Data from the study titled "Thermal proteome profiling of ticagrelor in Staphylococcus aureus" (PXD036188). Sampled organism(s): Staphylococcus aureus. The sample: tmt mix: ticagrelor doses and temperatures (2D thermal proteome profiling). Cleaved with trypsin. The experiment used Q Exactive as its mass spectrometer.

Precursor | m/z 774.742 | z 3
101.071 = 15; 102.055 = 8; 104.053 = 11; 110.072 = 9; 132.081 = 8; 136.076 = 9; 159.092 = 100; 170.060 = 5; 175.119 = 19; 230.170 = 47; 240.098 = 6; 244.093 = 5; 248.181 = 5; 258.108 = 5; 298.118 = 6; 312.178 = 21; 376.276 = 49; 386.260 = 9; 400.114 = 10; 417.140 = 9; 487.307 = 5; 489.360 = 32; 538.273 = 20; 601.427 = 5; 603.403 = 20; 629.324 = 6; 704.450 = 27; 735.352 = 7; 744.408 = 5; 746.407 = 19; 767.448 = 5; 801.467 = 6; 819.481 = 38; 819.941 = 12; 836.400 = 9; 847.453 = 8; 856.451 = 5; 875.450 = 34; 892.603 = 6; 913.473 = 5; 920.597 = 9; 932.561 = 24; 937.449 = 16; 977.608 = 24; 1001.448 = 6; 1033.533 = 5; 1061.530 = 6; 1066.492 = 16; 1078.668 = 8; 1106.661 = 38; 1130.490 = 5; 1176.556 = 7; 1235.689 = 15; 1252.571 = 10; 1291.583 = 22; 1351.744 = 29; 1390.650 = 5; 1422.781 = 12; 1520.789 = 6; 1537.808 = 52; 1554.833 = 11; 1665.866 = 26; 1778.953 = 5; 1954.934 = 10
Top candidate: MK[TMT6plex]EQEWDDVIDTNLK[TMT6plex], probability 99%
PTMs: a TMT 6/10/11-plex tag on K2 and a TMT 6/10/11-plex tag on K15; Bond coverage: 11 of 14; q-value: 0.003; Precursor neutral mass: 2321.204 Da
Peaks accounted for: y1 = 376.276, y2 = 489.360, y3 = 603.403, y4 = 704.450, y5 = 819.481, y6 = 932.561, b4 = 746.407, b5 = 875.450, b6 = 1061.530, b7 = 1176.556, b8 = 1291.583, b9 = 1390.650, y5-H2O = 801.467, a5 = 847.453, a6 = 1033.533, int EQ-H2O = 240.098, int EQ = 258.108, int WDD = 417.140, int K[TMT6plex]E = 487.307, int K[TMT6plex]EQE = 744.408, imm Q = 101.071, imm E = 102.055, imm M = 104.053, imm W = 159.092, intact tag = 230.170